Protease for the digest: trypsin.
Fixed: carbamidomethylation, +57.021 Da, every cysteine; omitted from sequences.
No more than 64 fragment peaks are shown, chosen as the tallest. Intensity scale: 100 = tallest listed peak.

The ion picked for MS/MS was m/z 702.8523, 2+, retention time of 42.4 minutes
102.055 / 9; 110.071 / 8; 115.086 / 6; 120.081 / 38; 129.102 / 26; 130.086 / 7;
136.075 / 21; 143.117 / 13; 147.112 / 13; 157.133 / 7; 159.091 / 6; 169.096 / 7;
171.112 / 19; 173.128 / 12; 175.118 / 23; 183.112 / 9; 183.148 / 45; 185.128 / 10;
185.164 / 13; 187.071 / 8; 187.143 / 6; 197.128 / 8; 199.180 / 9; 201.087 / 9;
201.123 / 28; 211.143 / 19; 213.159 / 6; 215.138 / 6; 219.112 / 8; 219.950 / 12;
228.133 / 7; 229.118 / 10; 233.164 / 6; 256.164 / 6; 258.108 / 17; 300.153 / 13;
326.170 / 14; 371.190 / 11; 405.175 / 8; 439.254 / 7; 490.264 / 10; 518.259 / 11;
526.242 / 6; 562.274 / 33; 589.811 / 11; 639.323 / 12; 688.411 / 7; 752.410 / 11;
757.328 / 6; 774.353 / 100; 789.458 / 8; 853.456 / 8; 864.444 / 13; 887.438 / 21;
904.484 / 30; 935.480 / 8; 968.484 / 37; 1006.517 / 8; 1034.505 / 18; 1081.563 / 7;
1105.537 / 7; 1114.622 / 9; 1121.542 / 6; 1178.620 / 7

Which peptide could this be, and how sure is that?
1) LGEAFIPDLGGCR: secure, 99%

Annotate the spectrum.
774.353 (y7) | 120.081 (Imm-F) | 562.274 (y5) | 175.118 (y1) | 887.438 (y8) | 171.112 (b2) | 1034.505 (y9) | 258.108 (internal GEA) | 326.170 (internal IPD) | 143.117 (a2) | 300.153 (b3) | 518.259 (b5) | 371.190 (b4) | 490.264 (a5) | 102.055 (Imm-E) | 405.175 (internal GEAF) | 1105.537 (y10) | 439.254 (internal IPDL) | 228.133 (internal LGG) | 757.328 (y7-NH3)

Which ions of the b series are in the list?
b2, b3, b4 and b5.

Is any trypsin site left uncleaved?
None were missed.